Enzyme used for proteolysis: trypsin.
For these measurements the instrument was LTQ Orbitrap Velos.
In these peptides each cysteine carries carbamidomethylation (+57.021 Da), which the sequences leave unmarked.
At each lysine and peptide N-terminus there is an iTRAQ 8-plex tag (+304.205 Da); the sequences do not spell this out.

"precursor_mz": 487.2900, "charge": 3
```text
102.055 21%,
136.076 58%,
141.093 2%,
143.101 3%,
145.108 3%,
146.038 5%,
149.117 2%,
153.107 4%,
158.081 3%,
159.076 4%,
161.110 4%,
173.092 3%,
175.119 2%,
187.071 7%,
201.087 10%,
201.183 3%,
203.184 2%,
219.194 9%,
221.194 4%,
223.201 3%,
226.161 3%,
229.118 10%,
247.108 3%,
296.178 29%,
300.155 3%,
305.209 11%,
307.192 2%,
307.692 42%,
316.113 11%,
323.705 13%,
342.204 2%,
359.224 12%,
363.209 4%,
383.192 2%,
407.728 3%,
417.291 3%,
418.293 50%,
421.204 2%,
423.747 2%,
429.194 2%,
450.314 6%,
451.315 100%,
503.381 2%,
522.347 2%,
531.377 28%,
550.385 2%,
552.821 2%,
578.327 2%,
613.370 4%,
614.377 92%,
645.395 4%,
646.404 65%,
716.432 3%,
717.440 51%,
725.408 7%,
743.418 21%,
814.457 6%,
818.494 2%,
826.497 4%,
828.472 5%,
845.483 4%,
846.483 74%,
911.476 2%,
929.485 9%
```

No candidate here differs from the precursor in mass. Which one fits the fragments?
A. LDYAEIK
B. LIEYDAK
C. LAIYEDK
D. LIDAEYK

Option D: LIDAEYK.

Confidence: confident, 99%
Annotated peaks: y1 at 451.315 | y2 at 614.377 | b5 at 846.483 | b3 at 646.404 | Y immonium at 136.076 | b4 at 717.440 | b1 at 418.293 | y2 2+ at 307.692 | b2 at 531.377 | E immonium at 102.055 | y3 at 743.418 | int(DAE) at 316.113 | tag ion at 305.209 | int(AE) at 201.087 | int(ID) at 229.118 | y5 at 929.485 | int(DA) at 187.071 | y3-H2O at 725.408 | y4 at 814.457 | b5-H2O at 828.472 | y3-H2O 2+ at 363.209 | int(DA-CO) at 159.076 | y1 2+ at 226.161 | int(IDA) at 300.155 | y4 2+ at 407.728 | int(AE-CO) at 173.092 | int(IDAE) at 429.194 | a2 at 503.381 | y5-H2O at 911.476